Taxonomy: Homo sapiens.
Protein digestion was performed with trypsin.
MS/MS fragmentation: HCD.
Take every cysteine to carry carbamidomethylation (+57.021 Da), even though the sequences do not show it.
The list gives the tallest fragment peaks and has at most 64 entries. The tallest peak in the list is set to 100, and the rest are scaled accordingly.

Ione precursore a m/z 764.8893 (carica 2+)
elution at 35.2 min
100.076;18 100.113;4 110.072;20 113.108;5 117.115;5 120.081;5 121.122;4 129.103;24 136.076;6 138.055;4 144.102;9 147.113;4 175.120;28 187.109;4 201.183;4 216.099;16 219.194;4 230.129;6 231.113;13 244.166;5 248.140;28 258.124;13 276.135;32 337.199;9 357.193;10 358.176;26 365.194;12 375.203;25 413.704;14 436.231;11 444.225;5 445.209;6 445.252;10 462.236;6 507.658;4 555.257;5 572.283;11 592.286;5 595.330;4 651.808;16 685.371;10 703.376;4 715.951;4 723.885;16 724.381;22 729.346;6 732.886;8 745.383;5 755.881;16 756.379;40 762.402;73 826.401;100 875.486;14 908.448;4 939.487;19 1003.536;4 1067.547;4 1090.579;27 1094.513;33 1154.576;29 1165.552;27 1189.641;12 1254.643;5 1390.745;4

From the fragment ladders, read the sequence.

The precursor has m/z 764.8893 and charge 2+, which gives a neutral mass of 1527.764 Da.

y series, C-terminal end first, starting from the mass of water plus a proton (19.018):
y1 175.120: +156.102 = R
y? 445.252: +270.132 = a gap consistent with N + R
y? 592.286: +147.034 = M(+15.99)
y? 729.346: +137.060 = H
y? 826.401: +97.055 = P
y? 939.487: +113.086 = L/I
y? 1067.547: +128.060 = Q
y? 1154.576: +87.029 = S
From the last y ion to the intact peptide (MH+): 374.20 = residues not identified by this step

The b series goes from the N-terminus, and its starting value is a proton (1.007):
b2 276.135: +275.128 = a gap consistent with F + Q, or K + M(+15.99)
b3 375.203: +99.068 = V
b4 462.236: +87.033 = S
b6 703.376: +241.140 = a gap consistent with L/I + Q

These singly charged ions give only part of the sequence: {275.128}VSQLPHM(+15.99){270.132}R. L = Leu or Ile.

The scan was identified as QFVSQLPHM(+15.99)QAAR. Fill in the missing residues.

The gap of 275.128 is QF, calculated 275.127.
The gap of 270.132 is QAA, calculated 270.133.
Peptide mass: 1527.762 Da (calculated).

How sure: high
Interpreted peaks:
- 175.12: y1
- 445.25: y4
- 592.29: y5
- 729.35: y6
- 826.40: y7
- 413.70: y7^2
- 939.49: y8
- 1067.55: y9
- 1154.58: y10
- 276.14: b2
- 375.20: b3
- 462.24: b4
- 703.38: b6
- 762.40: y7-CH4SO
- 875.49: y8-CH4SO
- 1090.58: y10-CH4SO
- 1189.64: y11-CH4SO
- 258.12: b2-H2O
- 357.19: b3-H2O
- 358.18: b3-NH3
- 444.23: b4-H2O
- 445.21: b4-NH3
- 572.28: b5-H2O
- 685.37: b6-H2O
- 248.14: a2
- 732.89: precursor-CH4SO^2
- 755.88: precursor-H2O^2
- 756.38: precursor-NH3^2
- 187.11: VS internal
- 216.10: SQ internal
- 110.07: imm H
- 120.08: imm F